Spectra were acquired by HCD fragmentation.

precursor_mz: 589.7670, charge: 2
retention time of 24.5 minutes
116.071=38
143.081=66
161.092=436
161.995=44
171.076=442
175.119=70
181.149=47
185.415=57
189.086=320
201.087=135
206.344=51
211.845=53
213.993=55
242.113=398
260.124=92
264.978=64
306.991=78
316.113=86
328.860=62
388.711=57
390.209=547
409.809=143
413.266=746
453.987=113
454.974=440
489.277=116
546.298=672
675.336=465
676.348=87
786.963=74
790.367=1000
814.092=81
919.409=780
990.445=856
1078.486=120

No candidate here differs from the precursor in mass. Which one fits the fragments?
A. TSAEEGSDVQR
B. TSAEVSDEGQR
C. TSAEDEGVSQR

Answer: C, TSAEDEGVSQR. Looking at matched b and y ions, we get 6 for A, 6 for B and 10 for C.

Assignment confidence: near certain, 99%
Assignments: y1 = 175.119 | y3 = 390.209 | y4 = 489.277 | y5 = 546.298 | y6 = 675.336 | y7 = 790.367 | y8 = 919.409 | y9 = 990.445 | b2 = 189.086 | b3 = 260.124 | b2-H2O = 171.076 | b3-H2O = 242.113 | a2 = 161.092 | int. AE = 201.087 | int. AED = 316.113